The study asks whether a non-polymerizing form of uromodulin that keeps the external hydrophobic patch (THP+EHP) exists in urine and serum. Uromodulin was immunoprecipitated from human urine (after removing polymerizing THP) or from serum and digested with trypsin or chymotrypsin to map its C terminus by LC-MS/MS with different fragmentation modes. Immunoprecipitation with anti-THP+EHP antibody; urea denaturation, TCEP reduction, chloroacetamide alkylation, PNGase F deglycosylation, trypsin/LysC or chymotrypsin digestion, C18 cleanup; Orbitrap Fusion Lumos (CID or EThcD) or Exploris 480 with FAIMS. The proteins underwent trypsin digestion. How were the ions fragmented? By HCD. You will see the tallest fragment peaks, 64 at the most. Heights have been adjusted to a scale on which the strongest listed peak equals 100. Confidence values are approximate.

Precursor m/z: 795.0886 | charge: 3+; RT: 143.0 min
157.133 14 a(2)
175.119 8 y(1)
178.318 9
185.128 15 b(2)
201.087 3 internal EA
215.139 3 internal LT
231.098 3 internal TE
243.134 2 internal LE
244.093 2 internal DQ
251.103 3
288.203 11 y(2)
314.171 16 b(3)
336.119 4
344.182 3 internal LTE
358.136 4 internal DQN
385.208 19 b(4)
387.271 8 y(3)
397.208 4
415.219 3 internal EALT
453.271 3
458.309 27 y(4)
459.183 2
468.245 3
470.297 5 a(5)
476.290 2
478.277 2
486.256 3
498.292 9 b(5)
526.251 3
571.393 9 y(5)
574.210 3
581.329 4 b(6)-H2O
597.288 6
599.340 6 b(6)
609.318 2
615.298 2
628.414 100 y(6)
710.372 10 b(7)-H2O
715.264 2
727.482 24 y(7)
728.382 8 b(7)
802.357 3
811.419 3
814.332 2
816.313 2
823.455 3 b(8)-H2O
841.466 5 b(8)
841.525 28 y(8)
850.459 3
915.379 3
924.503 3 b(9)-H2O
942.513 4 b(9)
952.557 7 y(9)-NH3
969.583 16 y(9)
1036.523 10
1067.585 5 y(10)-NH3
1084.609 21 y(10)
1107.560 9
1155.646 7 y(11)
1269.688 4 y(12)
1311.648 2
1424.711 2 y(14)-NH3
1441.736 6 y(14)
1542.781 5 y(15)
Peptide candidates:
1) ALEALTELTGDNADQNVGIAVLR, very strong
Mods: none
Monoisotopic mass: 2382.2391 Da
Backbone bonds with an ion: 20 of 22
Precursor neutral mass: 2382.244 Da
Order taken from the database: A1-L2, G10-D11